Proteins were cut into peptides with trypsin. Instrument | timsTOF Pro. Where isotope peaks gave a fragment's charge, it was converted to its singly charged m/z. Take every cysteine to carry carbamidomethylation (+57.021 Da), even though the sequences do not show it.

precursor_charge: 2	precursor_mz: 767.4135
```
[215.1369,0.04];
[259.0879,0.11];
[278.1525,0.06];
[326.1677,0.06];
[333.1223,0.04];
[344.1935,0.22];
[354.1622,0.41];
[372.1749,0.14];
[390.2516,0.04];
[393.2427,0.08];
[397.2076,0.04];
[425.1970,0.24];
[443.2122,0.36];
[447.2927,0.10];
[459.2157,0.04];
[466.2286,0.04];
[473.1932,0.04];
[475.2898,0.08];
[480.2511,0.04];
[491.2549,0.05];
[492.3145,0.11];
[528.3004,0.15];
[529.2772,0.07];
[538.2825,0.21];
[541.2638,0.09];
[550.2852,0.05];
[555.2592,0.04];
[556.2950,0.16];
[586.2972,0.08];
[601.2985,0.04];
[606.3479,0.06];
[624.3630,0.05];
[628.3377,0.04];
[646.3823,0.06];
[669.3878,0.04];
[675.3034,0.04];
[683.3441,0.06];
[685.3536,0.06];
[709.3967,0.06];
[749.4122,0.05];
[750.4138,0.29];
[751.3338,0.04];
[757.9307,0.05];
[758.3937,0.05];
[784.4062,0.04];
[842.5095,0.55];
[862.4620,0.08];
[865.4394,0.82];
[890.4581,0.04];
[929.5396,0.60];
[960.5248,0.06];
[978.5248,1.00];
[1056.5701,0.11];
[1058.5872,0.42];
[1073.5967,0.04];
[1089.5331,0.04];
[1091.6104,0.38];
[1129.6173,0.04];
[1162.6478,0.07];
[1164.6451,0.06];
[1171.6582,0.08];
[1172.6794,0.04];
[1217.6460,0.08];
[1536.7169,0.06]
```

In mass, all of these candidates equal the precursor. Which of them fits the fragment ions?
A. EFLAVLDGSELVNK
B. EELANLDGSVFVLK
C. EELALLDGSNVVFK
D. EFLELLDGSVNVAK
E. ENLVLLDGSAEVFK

Candidate C.

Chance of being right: 99%
Assignments:
mz,ion
259.0879,b2
354.1622,b3-H2O
372.1749,b3
393.2427,y3
425.1970,b4-H2O
443.2122,b4
475.2898,y4-NH3
492.3145,y4
528.3004,a5
538.2825,b5-H2O
556.2950,b5
669.3878,b6
750.4138,y7
758.3937,p-H2O++
784.4062,b7
865.4394,y8
960.5248,y9-H2O
978.5248,y9
1073.5967,y10-H2O
1091.6104,y10
1162.6478,y11